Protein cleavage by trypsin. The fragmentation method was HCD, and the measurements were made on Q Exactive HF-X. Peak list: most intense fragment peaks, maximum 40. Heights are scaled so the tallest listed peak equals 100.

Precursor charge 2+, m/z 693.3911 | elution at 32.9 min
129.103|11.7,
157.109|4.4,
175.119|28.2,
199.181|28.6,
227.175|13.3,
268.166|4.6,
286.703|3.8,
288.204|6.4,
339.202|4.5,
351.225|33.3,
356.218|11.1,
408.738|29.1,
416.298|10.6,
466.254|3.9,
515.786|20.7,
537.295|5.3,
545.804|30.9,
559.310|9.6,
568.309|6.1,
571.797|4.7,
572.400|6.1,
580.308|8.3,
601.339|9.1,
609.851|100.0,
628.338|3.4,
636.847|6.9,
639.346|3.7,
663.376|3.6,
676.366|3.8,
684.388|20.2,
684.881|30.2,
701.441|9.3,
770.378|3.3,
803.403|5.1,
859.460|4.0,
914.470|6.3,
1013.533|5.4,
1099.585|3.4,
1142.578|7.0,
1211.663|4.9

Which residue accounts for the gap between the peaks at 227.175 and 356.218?
The peaks are 129.043 apart, matching glutamate (E) with residue mass 129.043.

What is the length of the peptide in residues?
It has 11 residues.

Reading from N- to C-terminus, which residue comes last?
Arginine, i.e. R.

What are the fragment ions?
175.119: y1 +R, 288.204: y2 +L, 416.298: y3 +K, 572.400: y4 +R, 701.441: y5 +E, 351.225: y5++, 408.738: y6++ +D, 466.254: y7++ +D, 515.786: y8++ +V, 580.308: y9++ +E, 636.847: y10++ +I, 227.175: b2 +LI, 356.218: b3 +E, 1211.663: b10, 157.109: y1-H2O, 914.470: y7-NH3, 1013.533: y8-NH3, 1142.578: y9-NH3, 571.797: y9-NH3++, 628.338: y10-NH3++, 199.181: a2, 684.388: precursor-H2O++, 684.881: precursor-NH3++

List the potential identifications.
1. LIEVDDERKLR: 0.99

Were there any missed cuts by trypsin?
2, namely after R8 and K9.